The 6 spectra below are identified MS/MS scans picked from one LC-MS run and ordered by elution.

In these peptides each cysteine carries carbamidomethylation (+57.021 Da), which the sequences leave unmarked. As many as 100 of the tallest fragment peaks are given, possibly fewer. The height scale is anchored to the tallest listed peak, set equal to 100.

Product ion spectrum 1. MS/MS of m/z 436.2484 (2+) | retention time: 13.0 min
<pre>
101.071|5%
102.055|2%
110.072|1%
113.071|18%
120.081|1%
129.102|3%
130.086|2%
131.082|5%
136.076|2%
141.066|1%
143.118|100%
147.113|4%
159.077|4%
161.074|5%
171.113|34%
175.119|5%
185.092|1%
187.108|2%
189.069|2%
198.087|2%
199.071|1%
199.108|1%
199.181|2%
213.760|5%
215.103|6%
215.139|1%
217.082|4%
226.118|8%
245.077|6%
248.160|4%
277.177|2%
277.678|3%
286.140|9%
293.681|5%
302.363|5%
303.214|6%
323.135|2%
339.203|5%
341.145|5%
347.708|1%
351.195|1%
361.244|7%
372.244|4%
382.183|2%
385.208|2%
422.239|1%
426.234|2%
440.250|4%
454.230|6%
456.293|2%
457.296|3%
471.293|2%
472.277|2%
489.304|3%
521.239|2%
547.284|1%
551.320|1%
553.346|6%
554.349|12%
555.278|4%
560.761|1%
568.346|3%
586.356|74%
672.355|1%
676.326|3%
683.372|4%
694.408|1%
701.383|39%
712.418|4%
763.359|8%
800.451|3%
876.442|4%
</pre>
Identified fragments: 101.071 immonium Q, 129.102 y1-H2O, 130.086 y1-NH3, 143.118 a2, 147.113 y1, 171.113 b2, 187.108 internal-VD-CO, 215.103 internal-VD, 215.139 internal-LT, 226.118 internal-PQ, 248.160 y2, 286.140 b3, 293.681 y5^2, 339.203 internal-PQL, 341.145 internal-DPQ, 351.195 y6^2, 361.244 y3, 440.250 internal-PQLT, 454.230 internal-DPQL, 471.293 y4-H2O, 472.277 y4-NH3, 489.304 y4, 568.346 y5-H2O, 586.356 y5, 683.372 y6-H2O, 701.383 y6, 800.451 y7
Candidate sequences:
1. AVDPQLTK (99%)
Mass error: +1.3 ppm
Bond coverage: 7 of 7
Residues the ladder does not order: none

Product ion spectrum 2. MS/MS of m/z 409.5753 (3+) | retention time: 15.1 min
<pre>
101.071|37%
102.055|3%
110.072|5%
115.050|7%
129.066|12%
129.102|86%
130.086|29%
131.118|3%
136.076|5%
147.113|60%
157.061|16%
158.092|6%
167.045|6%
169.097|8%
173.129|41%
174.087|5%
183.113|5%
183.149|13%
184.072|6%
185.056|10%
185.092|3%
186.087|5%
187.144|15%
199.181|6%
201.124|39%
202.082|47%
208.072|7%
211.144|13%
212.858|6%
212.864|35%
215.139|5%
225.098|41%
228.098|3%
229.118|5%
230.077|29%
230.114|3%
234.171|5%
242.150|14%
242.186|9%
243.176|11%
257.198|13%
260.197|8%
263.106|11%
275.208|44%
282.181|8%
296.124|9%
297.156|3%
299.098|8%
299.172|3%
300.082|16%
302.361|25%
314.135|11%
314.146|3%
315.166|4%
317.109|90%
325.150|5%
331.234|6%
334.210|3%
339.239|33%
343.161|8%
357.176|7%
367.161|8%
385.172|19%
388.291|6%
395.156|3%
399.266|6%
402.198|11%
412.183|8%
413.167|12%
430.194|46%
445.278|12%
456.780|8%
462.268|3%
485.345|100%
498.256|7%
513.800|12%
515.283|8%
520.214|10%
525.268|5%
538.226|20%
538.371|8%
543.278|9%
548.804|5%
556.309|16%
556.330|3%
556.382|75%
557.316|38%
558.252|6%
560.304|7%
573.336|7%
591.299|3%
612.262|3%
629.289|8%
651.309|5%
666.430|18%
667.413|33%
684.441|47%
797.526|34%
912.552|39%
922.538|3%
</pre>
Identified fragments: 101.071 immonium Q, 129.102 y1-H2O, 130.086 y1-NH3, 147.113 y1, 169.097 internal-AP, 173.129 a2, 174.087 internal-SN-CO, 183.113 b2-H2O, 183.149 internal-PI-CO, 184.072 internal-SN-H2O, 201.124 b2, 202.082 internal-SN, 211.144 internal-PI, 229.118 internal-DL, 230.077 internal-ND, 242.150 internal-LQ, 242.186 internal-IK, 243.176 y4^2, 257.198 y2-H2O, 275.208 y2, 282.181 internal-API, 297.156 b3-H2O, 299.098 internal-SND-H2O, 315.166 b3, 317.109 internal-SND, 334.210 y6-NH3^2, 339.239 internal-PIK, 343.161 internal-NDL, 357.176 internal-DLQ, 388.291 y3, 399.266 y7^2, 402.198 a4, 412.183 b4-H2O, 413.167 b4-NH3, 430.194 b4, 456.780 y8^2, 485.345 y4, 513.800 y9^2, 515.283 a5, 525.268 b5-H2O, 543.278 b5, 548.804 y10-NH3^2, 556.382 y5, 557.316 y10^2, 667.413 y6-NH3, 684.441 y6, 797.526 y7, 912.552 y8
Candidate sequences:
1. ISNDLQAPIKK (99%)
Mass error: +0.8 ppm
Bond coverage: 10 of 10
Residues the ladder does not order: none

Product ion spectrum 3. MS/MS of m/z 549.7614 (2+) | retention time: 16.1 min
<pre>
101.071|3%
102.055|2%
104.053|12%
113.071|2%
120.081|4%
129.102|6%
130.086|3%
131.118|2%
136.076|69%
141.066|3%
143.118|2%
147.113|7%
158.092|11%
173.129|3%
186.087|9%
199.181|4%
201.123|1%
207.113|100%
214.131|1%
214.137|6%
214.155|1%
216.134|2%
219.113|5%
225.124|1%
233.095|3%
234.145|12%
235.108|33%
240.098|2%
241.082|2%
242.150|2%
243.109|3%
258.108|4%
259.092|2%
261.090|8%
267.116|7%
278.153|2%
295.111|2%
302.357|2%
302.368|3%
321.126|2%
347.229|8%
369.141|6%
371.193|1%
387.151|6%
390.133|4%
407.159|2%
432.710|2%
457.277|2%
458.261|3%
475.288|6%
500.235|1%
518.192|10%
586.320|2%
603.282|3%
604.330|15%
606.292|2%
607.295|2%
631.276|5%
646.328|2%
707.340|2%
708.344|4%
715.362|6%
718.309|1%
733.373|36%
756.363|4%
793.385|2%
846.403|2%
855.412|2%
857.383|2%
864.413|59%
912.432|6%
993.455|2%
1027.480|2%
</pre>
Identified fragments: 101.071 immonium Q, 102.055 immonium E, 104.053 immonium M, 129.102 y1-H2O, 130.086 y1-NH3, 136.076 immonium Y, 147.113 y1, 173.129 internal-IS-CO, 201.123 internal-IS, 207.113 a2, 214.155 internal-QI-CO, 216.134 y2-H2O, 233.095 internal-ME-CO, 234.145 y2, 235.108 b2, 240.098 internal-EQ-H2O, 241.082 internal-EE-H2O, 242.150 internal-QI, 258.108 internal-EQ, 259.092 internal-EE, 261.090 internal-ME, 267.116 internal-YM-CO, 295.111 internal-YM, 347.229 y3, 369.141 internal-EEQ-H2O, 371.193 internal-EQI, 387.151 internal-EEQ, 390.133 internal-MEE, 432.710 y7^2, 457.277 y4-H2O, 458.261 y4-NH3, 475.288 y4, 500.235 internal-EEQI, 518.192 internal-MEEQ, 586.320 y5-H2O, 604.330 y5, 715.362 y6-H2O, 733.373 y6, 846.403 y7-H2O, 864.413 y7, 1027.480 y8
Candidate sequences:
1. AYMEEQISK (99%)
Mass error: +1.8 ppm
Bond coverage: 8 of 8
Residues the ladder does not order: none

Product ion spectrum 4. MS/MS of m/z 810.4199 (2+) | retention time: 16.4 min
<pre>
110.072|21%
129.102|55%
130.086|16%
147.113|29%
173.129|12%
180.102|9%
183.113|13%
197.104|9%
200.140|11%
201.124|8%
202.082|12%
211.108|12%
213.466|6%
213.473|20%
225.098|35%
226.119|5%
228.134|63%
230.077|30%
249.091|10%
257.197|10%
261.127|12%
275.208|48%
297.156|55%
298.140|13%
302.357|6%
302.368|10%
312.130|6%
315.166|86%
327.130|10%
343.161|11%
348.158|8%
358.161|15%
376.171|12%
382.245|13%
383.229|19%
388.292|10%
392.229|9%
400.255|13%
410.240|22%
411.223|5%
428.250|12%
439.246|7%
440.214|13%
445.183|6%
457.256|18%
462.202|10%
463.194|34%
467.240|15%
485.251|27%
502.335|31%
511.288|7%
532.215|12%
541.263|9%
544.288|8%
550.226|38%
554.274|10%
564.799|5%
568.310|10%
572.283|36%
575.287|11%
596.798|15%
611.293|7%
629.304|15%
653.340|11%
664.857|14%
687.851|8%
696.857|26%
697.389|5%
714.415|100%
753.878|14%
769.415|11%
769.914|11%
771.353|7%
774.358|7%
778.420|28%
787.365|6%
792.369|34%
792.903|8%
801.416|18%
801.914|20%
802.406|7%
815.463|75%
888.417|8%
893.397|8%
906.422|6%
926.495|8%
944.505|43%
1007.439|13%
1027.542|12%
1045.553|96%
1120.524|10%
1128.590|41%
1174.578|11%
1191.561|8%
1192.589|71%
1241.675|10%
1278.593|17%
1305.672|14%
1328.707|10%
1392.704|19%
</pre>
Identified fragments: 129.102 y1-H2O, 130.086 y1-NH3, 147.113 y1, 173.129 internal-SL-CO, 183.113 internal-SL-H2O, 200.140 a2, 201.124 internal-SL, 202.082 internal-NS, 211.108 b2-NH3, 228.134 b2, 230.077 internal-DN, 249.091 internal-M(+15.99)T, 257.197 y2-H2O, 261.127 internal-LM(+15.99), 275.208 y2, 297.156 b3-H2O, 298.140 b3-NH3, 315.166 b3, 327.130 internal-PDN, 343.161 internal-DNI, 348.158 internal-SLM(+15.99), 388.292 y3, 400.255 a4, 410.240 b4-H2O, 411.223 b4-NH3, 428.250 b4, 440.214 internal-PDNI, 462.202 internal-NSLM(+15.99), 502.335 y4, 511.288 b5-CH4SO, 564.799 y10-CH4SO^2, 568.310 internal-PDNIK, 575.287 b5, 596.798 y10^2, 653.340 y11^2, 664.857 y12-CH4SO^2, 687.851 y12-H2O^2, 696.857 y12^2, 697.389 y6-NH3, 714.415 y6, 753.878 y13^2, 778.420 p-CH4SO^2, 787.365 b7-H2O, 801.416 p-H2O^2, 801.914 p-NH3^2, 815.463 y7, 888.417 b8-H2O, 906.422 b8, 926.495 y8-H2O, 944.505 y8, 1027.542 y9-H2O, 1045.553 y9, 1128.590 y10-CH4SO, 1174.578 y10-H2O, 1192.589 y10, 1241.675 y11-CH4SO, 1305.672 y11, 1328.707 y12-CH4SO, 1392.704 y12
Candidate sequences:
1. LNSLM(+15.99)TETPDNIKK (99%)
Mass error: +1.0 ppm
Bond coverage: 12 of 13
Residues the ladder does not order: P9-D10

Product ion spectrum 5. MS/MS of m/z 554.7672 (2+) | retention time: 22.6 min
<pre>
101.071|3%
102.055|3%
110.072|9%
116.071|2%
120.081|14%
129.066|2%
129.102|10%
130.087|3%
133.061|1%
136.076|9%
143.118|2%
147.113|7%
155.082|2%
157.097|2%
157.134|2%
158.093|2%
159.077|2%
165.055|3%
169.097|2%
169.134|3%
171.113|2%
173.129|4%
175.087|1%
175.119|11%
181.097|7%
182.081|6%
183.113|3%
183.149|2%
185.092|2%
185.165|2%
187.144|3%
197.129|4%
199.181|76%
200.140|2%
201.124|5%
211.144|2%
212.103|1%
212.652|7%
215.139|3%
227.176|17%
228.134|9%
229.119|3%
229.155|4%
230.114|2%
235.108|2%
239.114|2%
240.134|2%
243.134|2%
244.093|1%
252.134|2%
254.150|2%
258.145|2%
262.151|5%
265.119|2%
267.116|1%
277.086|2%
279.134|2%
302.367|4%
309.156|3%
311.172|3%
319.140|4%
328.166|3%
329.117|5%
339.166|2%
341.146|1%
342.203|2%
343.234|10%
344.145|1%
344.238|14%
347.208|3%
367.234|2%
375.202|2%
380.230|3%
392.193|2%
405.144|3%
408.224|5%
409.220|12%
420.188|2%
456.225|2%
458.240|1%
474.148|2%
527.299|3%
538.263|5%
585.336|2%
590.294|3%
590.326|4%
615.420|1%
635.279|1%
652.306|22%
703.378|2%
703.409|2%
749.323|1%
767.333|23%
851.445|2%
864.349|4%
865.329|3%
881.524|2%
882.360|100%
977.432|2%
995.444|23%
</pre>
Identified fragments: 102.055 immonium E, 120.081 immonium F, 158.093 y1-NH3, 175.119 y1, 199.181 a2, 201.124 internal-LD-CO, 227.176 b2, 229.119 internal-LD, 235.108 internal-FS, 244.093 internal-NE, 262.151 y2, 342.203 b3, 344.145 internal-LDD, 392.193 y3-NH3, 409.220 y3, 474.148 internal-DDNE, 538.263 y4, 635.279 y5-NH3, 652.306 y5, 749.323 y6-H2O, 767.333 y6, 864.349 y7-H2O, 865.329 y7-NH3, 882.360 y7, 977.432 y8-H2O, 995.444 y8
Candidate sequences:
1. LLDDNEFSR (99%)
Mass error: +0.2 ppm
Bond coverage: 8 of 8
Residues the ladder does not order: none

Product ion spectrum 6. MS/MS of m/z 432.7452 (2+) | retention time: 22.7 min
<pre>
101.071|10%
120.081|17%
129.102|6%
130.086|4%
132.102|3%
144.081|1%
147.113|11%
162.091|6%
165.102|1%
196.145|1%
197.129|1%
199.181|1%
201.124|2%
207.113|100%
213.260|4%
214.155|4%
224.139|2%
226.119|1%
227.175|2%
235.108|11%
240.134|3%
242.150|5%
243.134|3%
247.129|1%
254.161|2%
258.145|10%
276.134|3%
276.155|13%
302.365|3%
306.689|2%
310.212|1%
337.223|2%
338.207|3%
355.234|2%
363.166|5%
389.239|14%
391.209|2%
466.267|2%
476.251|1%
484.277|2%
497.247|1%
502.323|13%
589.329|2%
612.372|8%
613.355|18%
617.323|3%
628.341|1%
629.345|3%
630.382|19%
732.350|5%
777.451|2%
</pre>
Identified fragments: 101.071 immonium Q, 120.081 immonium F, 129.102 y1-H2O, 130.086 y1-NH3, 147.113 y1, 199.181 internal-II-CO, 207.113 a2, 214.155 internal-QI-CO, 227.175 internal-II, 235.108 b2, 242.150 internal-QI, 243.134 internal-IE, 258.145 y2-H2O, 276.134 internal-FQ, 276.155 y2, 306.689 y5-H2O^2, 355.234 internal-QII, 363.166 b3, 389.239 y3, 476.251 b4, 484.277 internal-QIIE, 502.323 y4, 589.329 b5, 612.372 y5-H2O, 613.355 y5-NH3, 630.382 y5, 777.451 y6
Candidate sequences:
1. SFQIIEK (99%)
Mass error: +0.7 ppm
Bond coverage: 6 of 6
Residues the ladder does not order: none

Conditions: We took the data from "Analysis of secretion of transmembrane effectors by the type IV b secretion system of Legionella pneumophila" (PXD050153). Species of origin: Legionella pneumophila. The peptides result from digestion with trypsin. The spectra come from Q Exactive, and fragmentation was by HCD.